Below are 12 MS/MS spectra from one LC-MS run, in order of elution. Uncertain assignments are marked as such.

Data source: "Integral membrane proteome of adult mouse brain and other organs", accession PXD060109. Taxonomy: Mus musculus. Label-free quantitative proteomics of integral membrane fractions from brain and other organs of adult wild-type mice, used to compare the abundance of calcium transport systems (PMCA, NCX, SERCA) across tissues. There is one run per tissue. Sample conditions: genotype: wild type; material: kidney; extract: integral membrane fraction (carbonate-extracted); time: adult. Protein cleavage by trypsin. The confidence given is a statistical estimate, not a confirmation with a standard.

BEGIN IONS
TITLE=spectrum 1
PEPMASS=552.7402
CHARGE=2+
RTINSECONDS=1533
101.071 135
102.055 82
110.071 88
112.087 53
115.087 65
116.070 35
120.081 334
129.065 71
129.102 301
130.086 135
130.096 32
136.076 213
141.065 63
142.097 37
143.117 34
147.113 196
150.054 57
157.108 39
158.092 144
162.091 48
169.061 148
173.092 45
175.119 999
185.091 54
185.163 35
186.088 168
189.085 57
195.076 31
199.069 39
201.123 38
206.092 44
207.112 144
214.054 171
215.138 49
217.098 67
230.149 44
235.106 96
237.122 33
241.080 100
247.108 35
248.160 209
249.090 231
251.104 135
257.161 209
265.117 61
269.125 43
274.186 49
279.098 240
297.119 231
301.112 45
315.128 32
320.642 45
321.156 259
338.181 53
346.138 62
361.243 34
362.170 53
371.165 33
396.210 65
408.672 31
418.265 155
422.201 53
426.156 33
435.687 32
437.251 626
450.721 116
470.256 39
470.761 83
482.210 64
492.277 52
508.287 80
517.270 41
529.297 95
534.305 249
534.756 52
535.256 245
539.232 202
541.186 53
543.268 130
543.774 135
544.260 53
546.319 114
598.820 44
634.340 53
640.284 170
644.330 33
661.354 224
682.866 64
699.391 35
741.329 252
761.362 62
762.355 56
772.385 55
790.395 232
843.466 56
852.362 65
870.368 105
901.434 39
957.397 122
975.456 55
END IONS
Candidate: FSETTGC(+47.98)RR (0.80)
Peak assignments: y1 175.119, F immonium 120.081, y6 741.329, y4 539.232, y5 640.284, y1-NH3 158.092, a2 207.112, y8 957.397, y7 870.368, b2 235.106, E immonium 102.055, b2-H2O 217.098, y7-H2O 852.362, y3 482.210, b3-H2O 346.138, R-NH3 immonium 112.087, y5++ 320.642, y1-H2O 157.108, y6++ 371.165, y7++ 435.687

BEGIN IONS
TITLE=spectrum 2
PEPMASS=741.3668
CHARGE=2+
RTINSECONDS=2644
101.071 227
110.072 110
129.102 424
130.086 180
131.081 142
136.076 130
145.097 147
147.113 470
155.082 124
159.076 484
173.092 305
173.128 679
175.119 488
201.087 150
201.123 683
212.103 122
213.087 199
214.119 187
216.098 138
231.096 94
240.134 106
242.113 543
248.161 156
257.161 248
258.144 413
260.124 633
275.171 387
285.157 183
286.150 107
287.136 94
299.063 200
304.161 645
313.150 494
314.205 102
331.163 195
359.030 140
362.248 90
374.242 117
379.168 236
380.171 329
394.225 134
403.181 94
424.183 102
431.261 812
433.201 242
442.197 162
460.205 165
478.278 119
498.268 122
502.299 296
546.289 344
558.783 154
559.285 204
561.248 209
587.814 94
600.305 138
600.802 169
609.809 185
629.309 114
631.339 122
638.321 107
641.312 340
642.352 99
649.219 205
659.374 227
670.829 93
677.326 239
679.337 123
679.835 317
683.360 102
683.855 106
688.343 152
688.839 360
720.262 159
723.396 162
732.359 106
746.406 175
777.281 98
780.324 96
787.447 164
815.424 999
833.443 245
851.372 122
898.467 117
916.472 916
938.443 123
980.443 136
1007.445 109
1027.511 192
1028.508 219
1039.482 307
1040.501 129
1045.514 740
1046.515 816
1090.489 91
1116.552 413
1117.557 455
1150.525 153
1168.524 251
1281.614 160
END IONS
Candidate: TVIETC(+47.98)REAGVQK (0.90)
Modified residues: trioxidation on C6
Cleavages seen: 11 of 12
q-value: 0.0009
Protein: Sterol-4-alpha-carboxylate 3-dehydrogenase, decarboxylating (Nsdhl, Q9R1J0)
Species: Mus musculus
Peak assignments: y4 431.261, b2 201.123, a2 173.128, y1 147.113, y1-H2O 129.102, y2-NH3 258.144, y2 275.171, y11++ 641.312, y9 1039.482, y5 502.299, y10 1168.524, y2-H2O 257.161, Q immonium 101.071, GVQ internal 285.157, y1-NH3 130.086, y7 787.447, y11 1281.614, y10-H2O 1150.525, b8 980.443, y7++ 394.225, y8 938.443, y6 631.339, y3 374.242, precursor-H2O++ 732.359, b3 314.205, b10-H2O 1090.489

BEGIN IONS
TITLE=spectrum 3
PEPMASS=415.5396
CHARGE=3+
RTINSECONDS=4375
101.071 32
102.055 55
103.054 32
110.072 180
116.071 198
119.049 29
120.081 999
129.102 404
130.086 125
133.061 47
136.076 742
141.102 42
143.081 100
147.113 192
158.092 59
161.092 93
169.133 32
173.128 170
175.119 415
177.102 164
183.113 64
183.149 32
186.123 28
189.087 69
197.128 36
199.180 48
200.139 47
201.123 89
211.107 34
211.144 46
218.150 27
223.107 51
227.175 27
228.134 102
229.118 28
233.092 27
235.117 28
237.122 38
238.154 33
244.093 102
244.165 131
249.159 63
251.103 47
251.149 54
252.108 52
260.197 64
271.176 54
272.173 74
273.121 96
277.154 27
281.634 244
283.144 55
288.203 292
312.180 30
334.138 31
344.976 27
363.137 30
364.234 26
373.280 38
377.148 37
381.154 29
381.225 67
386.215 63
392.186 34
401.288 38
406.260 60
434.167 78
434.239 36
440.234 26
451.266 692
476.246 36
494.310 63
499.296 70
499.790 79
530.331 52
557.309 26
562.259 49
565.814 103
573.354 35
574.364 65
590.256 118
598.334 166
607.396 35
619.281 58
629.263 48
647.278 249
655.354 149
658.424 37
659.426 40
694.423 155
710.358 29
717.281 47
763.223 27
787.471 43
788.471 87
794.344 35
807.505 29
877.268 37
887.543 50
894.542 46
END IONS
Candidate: KGSN(-17.03)GYGFYLR (0.70)
Peak assignments: F immonium 120.081, Y immonium 136.076, y3 451.266, y1 175.119, y2 288.203, b7 647.278, y4 598.334, y5 655.354, b6 590.256, YL-CO internal 249.159, y1-NH3 158.092, a7 619.281, y2-NH3 271.176, a6 562.259, b7-H2O 629.263, y3-NH3 434.239, b8 794.344, b2 186.123, YL internal 277.154

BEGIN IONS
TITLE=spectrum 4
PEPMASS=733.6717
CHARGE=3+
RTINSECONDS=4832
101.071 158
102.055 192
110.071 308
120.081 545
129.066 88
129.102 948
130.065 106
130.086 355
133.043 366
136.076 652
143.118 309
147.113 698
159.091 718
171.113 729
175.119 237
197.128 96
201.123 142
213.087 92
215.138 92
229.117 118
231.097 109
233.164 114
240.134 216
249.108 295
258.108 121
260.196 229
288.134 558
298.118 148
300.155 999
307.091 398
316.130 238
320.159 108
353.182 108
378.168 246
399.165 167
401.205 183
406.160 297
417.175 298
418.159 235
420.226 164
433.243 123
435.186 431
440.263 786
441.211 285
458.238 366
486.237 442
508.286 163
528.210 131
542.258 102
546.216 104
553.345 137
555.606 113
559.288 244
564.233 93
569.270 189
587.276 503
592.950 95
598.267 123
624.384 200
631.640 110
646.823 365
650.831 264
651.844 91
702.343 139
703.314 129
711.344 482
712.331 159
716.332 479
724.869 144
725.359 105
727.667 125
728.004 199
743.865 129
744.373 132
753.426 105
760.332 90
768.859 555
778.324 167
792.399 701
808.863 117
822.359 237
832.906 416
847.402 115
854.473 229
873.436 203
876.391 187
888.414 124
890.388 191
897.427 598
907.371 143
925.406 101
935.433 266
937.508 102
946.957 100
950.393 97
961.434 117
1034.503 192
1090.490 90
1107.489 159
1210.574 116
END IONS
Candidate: (+27.99)-YDVEKDEPVRDANGYC(+57.02)IK (0.75)
Peak assignments: y1-H2O 129.102, y1 147.113, Y immonium 136.076, y15++ 897.427, y13++ 768.859, y12++ 711.344, y14++ 832.906, b2 307.091, C(cam) immonium 133.043, y11++ 646.823, y1-NH3 130.086, b3 406.160, a3 378.168, y2 260.196, precursor-H2O+++ isotope 728.004, E immonium 102.055, b15++ 890.388, b6 778.324, y3 420.226, b7 907.371, y12-H2O++ 702.343, precursor-H2O+++ 727.667, y15-H2O++ 888.414, b14++ 808.863, y16+++ 631.640, y16++ 946.957

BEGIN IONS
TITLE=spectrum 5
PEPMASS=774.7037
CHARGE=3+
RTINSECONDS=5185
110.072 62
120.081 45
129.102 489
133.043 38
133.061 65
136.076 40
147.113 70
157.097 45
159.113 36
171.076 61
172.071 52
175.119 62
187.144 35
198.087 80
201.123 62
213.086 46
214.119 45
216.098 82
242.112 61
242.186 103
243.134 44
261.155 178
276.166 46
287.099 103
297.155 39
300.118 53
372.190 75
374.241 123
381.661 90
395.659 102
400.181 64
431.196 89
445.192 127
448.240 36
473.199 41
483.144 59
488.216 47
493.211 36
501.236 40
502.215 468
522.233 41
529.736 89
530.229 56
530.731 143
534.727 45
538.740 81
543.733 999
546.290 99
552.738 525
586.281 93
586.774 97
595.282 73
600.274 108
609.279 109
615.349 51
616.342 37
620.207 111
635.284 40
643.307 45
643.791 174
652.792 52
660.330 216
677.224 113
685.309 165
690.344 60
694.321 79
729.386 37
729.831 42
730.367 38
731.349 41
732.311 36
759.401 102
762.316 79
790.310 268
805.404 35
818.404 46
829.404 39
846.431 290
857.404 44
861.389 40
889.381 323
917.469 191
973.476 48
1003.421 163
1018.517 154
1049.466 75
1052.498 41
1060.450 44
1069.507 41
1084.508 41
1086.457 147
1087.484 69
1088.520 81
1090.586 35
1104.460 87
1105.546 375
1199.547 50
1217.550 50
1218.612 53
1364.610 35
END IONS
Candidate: (+27.99)-SDDHHGLVNTLSTASVNGDLKN (0.60); or S(+27.99)DDHHGLVNTLSTASVNGDLKN (0.10)
The doubt is over which residue is modified.
Peak assignments under the best match: b10-H2O++ 543.733, b10++ 552.738, b9++ 502.215, y11 1105.546, b8 889.381, y8 846.431, b7 790.310, y6 660.330, y9 917.469, y2 261.155, b12-H2O++ 643.791, b9 1003.421, y10 1018.517, b10-H2O 1086.457, b8++ 445.192, y3 374.241, b6 677.224, b5 620.207, b11++ 609.279, b11-H2O++ 600.274, NGD internal 287.099, LK internal 242.186, y7 759.401, b7++ 395.659, y5 546.290, b10 1104.460, NT internal 216.098, y11-NH3 1088.520, NT-H2O internal 198.087, b13-H2O++ 694.321, a7 762.316, ASVN internal 372.190, y1 133.061, NGDL internal 400.181, H immonium 110.072, LS internal 201.123, b4 483.144, b12++ 652.792, NG internal 172.071, b11 1217.550, b11-H2O 1199.547, y6-NH3 643.307, VN internal 214.119, b14-H2O++ 729.831, a8 861.389, y8-NH3 829.404, b9-H2O++ 493.211

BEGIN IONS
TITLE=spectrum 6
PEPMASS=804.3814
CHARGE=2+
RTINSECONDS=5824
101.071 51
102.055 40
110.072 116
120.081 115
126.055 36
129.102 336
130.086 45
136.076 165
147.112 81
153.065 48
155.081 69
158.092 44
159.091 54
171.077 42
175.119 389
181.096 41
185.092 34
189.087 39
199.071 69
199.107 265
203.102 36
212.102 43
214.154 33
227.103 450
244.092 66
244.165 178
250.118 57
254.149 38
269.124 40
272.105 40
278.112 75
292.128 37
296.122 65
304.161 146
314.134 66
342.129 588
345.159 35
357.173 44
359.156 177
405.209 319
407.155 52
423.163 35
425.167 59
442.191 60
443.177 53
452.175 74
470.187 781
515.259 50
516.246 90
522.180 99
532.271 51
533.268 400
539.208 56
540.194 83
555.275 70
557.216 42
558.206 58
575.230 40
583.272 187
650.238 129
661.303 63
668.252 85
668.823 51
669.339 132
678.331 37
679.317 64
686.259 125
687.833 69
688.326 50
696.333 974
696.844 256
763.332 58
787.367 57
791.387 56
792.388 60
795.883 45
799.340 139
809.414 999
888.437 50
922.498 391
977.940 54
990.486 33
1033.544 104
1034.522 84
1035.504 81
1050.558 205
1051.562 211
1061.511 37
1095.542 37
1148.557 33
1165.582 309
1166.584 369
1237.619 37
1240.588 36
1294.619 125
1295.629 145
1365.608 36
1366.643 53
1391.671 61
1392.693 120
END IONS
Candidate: (+27.99)-STPEDQILYQTER (0.85)
Modified residues: formylation on the N-terminus
Cleavages seen: 11 of 12
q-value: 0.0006
Protein: Malectin (Mlec, Q6ZQI3)
Species: Mus musculus
Peak assignments: y6 809.414, y5 696.333, PEDQ internal 470.187, PED internal 342.129, PE internal 227.103, y4 533.268, y7 922.498, y1 175.119, y9 isotope 1166.584, y3 405.209, y9 1165.582, TP internal 199.107, y8 isotope 1051.562, y8 1050.558, PEDQI internal 583.272, QTE internal 359.156, Y immonium 136.076, y2 304.161, y10 isotope 1295.629, b7 799.340, b6 686.259, y10 1294.619, y4-NH3 516.246, b6-H2O 668.252, b5-H2O 540.194, b2-H2O 199.071, y11-NH3++ 687.833, DQ internal 244.092, b3 314.134, b3-H2O 296.122, y11 1391.671, y6-NH3 792.388, b4-H2O 425.167, b5 558.206, b4 443.177, Q immonium 101.071, y4-H2O 515.259, y1-NH3 158.092, TP-H2O internal 181.096, E immonium 102.055, a2 189.087, YQ internal 292.128, y9-NH3 1148.557

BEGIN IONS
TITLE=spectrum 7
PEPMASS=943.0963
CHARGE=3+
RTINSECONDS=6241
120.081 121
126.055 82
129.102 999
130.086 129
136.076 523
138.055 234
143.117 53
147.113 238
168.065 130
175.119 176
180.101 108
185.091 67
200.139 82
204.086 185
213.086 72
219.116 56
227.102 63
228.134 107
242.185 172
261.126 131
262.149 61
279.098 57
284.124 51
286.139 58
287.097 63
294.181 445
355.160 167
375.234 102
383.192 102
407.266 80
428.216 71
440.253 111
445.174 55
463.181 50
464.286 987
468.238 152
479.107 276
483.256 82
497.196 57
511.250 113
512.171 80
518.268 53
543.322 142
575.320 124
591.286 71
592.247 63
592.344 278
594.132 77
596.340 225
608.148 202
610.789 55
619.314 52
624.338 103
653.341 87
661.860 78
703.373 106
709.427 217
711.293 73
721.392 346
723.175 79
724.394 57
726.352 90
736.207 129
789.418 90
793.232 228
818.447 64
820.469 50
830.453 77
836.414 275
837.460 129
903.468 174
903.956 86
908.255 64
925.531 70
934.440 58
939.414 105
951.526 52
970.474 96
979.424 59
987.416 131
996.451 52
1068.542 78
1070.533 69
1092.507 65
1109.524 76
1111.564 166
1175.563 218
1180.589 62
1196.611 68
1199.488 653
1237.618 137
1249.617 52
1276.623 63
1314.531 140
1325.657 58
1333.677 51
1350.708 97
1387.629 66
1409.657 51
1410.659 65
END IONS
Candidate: IKPEGAIQNNDGLYDPDC(+47.98)DEQGLFK (0.90)
Modified residues: trioxidation on C18
Cleavages seen: 17 of 24
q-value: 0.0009
Protein: Epithelial cell adhesion molecule (Epcam, Q99JW5)
Species: Mus musculus
Peak assignments: y1-H2O 129.102, y4 464.286, y10 1199.488, Y immonium 136.076, y2 294.181, y6 721.392, y5 592.344, DPDC(+47.98) internal 479.107, y7 836.414, y1 147.113, b6 596.340, b7 709.427, PDC(+47.98)DE internal 608.148, b2 242.185, PEGA internal 355.160, y11 1314.531, b12 1237.618, y8 987.416, y1-NH3 130.086, PDC(+47.98)DEQ internal 736.207, y5-NH3 575.320, F immonium 120.081, y6-H2O 703.373, b13 1350.708, y3 407.266, DP internal 213.086, EQGL internal 428.216, DP-CO internal 185.091, PE internal 227.102, NDG internal 287.097, b11 1180.589, DGL internal 286.139, YD internal 279.098, b12-NH3++ 610.789, b18++ 996.451, b12++ 619.314, b9 951.526, b13-NH3 1333.677, PEG internal 284.124, b8-NH3 820.469

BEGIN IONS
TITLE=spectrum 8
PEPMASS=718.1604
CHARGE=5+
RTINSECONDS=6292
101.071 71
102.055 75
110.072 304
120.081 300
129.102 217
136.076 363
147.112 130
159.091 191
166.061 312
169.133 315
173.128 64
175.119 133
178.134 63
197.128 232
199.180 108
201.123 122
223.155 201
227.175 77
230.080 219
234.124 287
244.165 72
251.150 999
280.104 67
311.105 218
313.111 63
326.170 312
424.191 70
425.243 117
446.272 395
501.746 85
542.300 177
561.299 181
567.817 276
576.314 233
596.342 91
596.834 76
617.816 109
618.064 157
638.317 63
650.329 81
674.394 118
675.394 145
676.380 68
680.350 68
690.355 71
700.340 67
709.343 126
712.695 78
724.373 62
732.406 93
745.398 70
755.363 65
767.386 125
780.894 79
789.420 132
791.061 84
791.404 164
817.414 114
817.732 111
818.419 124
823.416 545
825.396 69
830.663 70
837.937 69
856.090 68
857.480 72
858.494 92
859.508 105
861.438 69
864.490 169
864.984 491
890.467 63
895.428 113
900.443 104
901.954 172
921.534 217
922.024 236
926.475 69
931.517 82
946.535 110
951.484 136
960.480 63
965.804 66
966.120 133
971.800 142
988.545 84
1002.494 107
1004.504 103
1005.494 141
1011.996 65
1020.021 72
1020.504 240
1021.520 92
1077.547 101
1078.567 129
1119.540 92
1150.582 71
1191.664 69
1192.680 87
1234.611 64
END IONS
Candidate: LHPVEVGGTDNPAFNHVELNFTDHSGKIN(+0.98)GTRL (0.99)
Modified residues: deamidation on N29
Cleavages seen: 21 of 32
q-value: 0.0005
Protein: Sodium-coupled monocarboxylate transporter 1 (Slc5a8, Q8BYF6)
Species: Mus musculus
Peak assignments: b2 251.150, y22+++ 823.416, y4 446.272, PVE internal 326.170, H immonium 110.072, F immonium 120.081, b5 576.314, a2 223.155, y5 561.299, y10++ 542.300, y16++ 901.954, b6 675.394, b27+++ 971.800, b10 1005.494, y17++ 951.484, b8 789.420, b14-NH3++ 709.343, y20+++ 767.386, y6 674.394, y9 946.535, y8 859.508, y28+++ 1004.504, b7 732.406, b11 1119.540, y21+++ 791.061, y12++ 650.329, y14++ 780.894, E immonium 102.055, y18++ 1020.021, y20++ 1150.582, y23+++ 861.438, y18+++ 680.350, y22++ 1234.611, b9 890.467

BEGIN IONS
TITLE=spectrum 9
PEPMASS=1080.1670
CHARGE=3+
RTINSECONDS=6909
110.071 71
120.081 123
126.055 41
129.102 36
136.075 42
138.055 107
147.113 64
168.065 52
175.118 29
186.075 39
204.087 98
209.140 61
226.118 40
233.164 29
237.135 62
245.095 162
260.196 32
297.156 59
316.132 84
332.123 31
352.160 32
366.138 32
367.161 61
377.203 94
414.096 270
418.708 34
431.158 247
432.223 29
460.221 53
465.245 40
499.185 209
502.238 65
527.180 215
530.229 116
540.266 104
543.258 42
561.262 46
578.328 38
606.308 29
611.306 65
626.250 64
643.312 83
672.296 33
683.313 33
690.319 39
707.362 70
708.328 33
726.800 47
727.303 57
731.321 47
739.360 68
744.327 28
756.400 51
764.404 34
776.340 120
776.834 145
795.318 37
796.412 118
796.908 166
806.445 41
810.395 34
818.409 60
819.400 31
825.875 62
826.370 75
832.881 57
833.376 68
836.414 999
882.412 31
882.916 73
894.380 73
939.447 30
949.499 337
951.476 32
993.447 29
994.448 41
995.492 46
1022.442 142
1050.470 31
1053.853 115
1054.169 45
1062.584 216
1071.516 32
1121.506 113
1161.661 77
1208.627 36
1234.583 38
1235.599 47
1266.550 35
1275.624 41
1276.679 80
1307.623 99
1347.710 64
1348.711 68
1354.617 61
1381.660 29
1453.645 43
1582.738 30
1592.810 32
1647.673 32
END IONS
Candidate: DC(+47.98)FIVYQGHHGDVGAPM(+15.99)ADVILPGAAYTEK (0.70); or DC(+47.98)FIVYQGHHGDVGAP(+15.99)MADVILPGAAYTEK (0.15)
The doubt is over which residue is modified.
Protein: NADH-ubiquinone oxidoreductase 75 kDa subunit, mitochondrial (Ndufs1, Q91VD9)
Species: Mus musculus
Peak assignments under the best match: y8 836.414, y9 949.499, b3 414.096, PM(+15.99)AD internal 431.158, y10 1062.584, b4 527.180, a4 499.185, y15++ isotope 796.908, PM(+15.99) internal 245.095, F immonium 120.081, y15++ 796.412, PM(+15.99)ADV internal 530.229, y4 540.266, y3 377.203, APM(+15.99) internal 316.132, PM(+15.99)ADVI internal 643.312, y12 1276.679, y11 1161.661, H immonium 110.071, y7 739.360, y13 isotope 1348.711, y5 611.306, y1 147.113, b5 626.250, y13 1347.710, y8-H2O 818.409, PGAA internal 297.156, PGAAY internal 460.221, Y immonium 136.075, GAP internal 226.118, y1-H2O 129.102, y15-CH4SO++ 764.404, y8++ 418.708, b15 1647.673

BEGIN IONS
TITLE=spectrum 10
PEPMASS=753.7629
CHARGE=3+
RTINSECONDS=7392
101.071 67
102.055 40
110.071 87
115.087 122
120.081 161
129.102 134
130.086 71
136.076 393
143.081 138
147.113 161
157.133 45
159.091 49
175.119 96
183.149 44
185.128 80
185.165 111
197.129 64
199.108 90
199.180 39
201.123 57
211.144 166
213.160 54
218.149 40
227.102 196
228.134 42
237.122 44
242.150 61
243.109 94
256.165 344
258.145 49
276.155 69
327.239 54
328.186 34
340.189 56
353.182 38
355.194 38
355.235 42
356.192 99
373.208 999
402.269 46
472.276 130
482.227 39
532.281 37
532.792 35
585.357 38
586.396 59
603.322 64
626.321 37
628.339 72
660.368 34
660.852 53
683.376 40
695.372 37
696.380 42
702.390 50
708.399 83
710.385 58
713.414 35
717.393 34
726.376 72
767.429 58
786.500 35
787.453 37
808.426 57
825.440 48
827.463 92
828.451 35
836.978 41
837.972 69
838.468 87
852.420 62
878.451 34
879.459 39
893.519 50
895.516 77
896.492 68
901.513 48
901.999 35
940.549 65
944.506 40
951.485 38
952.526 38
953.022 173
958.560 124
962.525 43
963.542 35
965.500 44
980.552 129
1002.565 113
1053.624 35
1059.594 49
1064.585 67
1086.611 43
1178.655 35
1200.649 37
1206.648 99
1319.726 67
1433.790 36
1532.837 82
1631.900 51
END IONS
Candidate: AALVN(+0.98)GRPLSPELLNQLVPEK (0.90)
Modified residues: deamidation on N5
Cleavages seen: 16 of 20
Protein: Solute carrier family 22 member 13 (Slc22a13, Q6A4L0)
Species: Mus musculus
Peak assignments: y3 373.208, b3 256.165, PE internal 227.102, y17++ 953.022, PL internal 211.144, y1 147.113, b2 143.081, y1-H2O 129.102, y4 472.276, b10 980.552, a2 115.087, y18++ 1002.565, LV-CO internal 185.165, LNQ internal 356.192, b12 1206.648, NQ internal 243.109, y7 827.463, PE-CO internal 199.108, b16++ isotope 838.468, b14-NH3++ 708.399, AL internal 185.128, y16++ 895.516, y1-NH3 130.086, y2 276.155, b16++ 837.972, Q immonium 101.071, b13 1319.726, y8 940.549, VP internal 197.129, QL internal 242.150, LS internal 201.123, PEL internal 340.189, a4 327.239, LV internal 213.160, b9 893.519, y2-H2O 258.145, b11-H2O 1059.594, AL-CO internal 157.133, PL-CO internal 183.149, b4 355.235, LN internal 228.134, y17-NH3++ 944.506, E immonium 102.055, b7 683.376, y5 585.357, y3-H2O 355.194, PELLNQ internal 695.372, y6 713.414, y9 1053.624, a12 1178.655, LVN(+0.98) internal 328.186, b13++ 660.368

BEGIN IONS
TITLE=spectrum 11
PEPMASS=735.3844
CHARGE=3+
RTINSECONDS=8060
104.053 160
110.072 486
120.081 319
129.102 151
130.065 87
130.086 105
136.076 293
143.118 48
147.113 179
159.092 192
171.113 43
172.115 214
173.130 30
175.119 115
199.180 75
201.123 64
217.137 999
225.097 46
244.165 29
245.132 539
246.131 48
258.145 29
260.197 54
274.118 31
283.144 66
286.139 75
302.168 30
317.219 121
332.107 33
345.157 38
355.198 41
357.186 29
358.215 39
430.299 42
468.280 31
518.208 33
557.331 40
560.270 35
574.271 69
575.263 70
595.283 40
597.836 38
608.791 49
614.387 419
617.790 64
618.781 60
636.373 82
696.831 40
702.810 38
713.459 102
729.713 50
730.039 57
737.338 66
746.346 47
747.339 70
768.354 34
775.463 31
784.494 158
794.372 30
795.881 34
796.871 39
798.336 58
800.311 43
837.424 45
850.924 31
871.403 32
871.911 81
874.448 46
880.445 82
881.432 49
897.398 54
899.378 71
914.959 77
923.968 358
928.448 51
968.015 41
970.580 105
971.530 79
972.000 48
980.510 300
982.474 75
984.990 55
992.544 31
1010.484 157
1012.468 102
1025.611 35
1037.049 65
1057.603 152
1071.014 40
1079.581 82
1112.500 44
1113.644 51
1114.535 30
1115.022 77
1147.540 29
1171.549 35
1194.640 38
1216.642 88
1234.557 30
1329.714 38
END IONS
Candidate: MLISSEDVLHSWAVPSLGLK with a sodium ion in place of a proton (+21.982 Da); the site is not settled (0.90)
Peak assignments: a2 217.137, b2 245.132, H immonium 110.072, y6 614.387, y17++ 923.968, y18++ 980.510, W immonium 159.092, y1 147.113, M immonium 104.053, y8 784.494, b9 1010.484, y10 1057.603, y1-H2O 129.102, y3 317.219, y1-NH3 130.086, y9 970.580, y7 713.459, y16++ 880.445, y17-H2O++ 914.959, b10++ 574.271, b13-H2O++ 737.338, y19++ 1037.049, b11++ 617.790, IS internal 201.123, b7 798.336, b8 897.398, y2 260.197, precursor-NH3+++ 729.713, b11-H2O++ 608.791, y18-NH3++ 972.000, AV-CO internal 143.118, b13++ 746.346, HS internal 225.097, AV internal 171.113, y4 430.299, AVPS internal 355.198, b3 358.215, y11++ 597.836, SWA internal 345.157, b14++ 795.881, SW internal 274.118, PSLGL internal 468.280, b11 1234.557, IS-CO internal 173.130, b10 1147.540, SLG internal 258.145

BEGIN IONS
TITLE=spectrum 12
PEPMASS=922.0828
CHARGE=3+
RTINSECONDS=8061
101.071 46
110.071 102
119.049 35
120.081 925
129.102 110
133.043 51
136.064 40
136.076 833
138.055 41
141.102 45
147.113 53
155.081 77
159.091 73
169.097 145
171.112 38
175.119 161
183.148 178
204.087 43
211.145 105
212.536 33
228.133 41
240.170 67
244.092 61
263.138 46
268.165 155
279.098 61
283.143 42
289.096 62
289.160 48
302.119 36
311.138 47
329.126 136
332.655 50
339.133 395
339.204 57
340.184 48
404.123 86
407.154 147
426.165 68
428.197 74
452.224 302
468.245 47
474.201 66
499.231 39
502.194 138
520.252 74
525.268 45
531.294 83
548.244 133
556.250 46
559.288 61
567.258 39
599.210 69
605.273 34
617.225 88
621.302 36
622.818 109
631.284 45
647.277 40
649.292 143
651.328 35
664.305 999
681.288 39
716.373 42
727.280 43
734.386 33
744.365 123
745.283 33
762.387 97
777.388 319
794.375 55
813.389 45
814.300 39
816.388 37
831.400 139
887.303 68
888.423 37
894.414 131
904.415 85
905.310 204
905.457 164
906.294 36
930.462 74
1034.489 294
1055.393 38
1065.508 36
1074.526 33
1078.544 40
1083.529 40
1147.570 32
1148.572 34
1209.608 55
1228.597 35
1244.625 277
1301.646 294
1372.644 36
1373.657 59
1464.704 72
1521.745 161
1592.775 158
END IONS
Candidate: (+27.99)-YFYDQC(+57.02)PAVAGYGPIEQLPDYNR (0.85)
Modified residues: formylation on the N-terminus and carbamidomethylation on C6
Cleavages seen: 19 of 22
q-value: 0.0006
Protein: Cytochrome b-c1 complex subunit 1, mitochondrial (Uqcrc1, Q9CZ13)
Species: Mus musculus
Peak assignments: y5 664.305, F immonium 120.081, Y immonium 136.076, b2 339.133, y6 777.388, y3 452.224, y11 1301.646, y8 1034.489, y10 1244.625, b6 905.310, PI-CO internal 183.148, y7 905.457, y1 175.119, y13 1521.745, y14 1592.775, PAV internal 268.165, YDQ internal 407.154, PA internal 169.097, b3 502.194, C(+57.02)PA internal 329.126, y10++ 622.818, PI internal 211.145, b4 617.225, DQC(+57.02) internal 404.123, GP internal 155.081, C(+57.02)PAV internal 428.197, y17++ 930.462, y12 1464.704, b4-H2O 599.210, b6-H2O 887.303, FYD internal 426.165, a3 474.201, QC(+57.02) internal 289.096, YD internal 279.098, PAVAGY internal 559.288, DQ internal 244.092, QLP internal 339.204, C(cam) immonium 133.043, y5++ 332.655, PIE internal 340.184, y2 289.160, a2 311.138, PIEQ internal 468.245, Q immonium 101.071, PA-CO internal 141.102, b5-H2O 727.280, VAG internal 228.133, y5-NH3 647.277, y4 567.258, b8-H2O 1055.393, AV internal 171.112, y7-NH3 888.423, y19-H2O++ 1065.508, y11++ 651.328, y9 isotope 1148.572, b5 745.283, y19++ 1074.526, y9 1147.570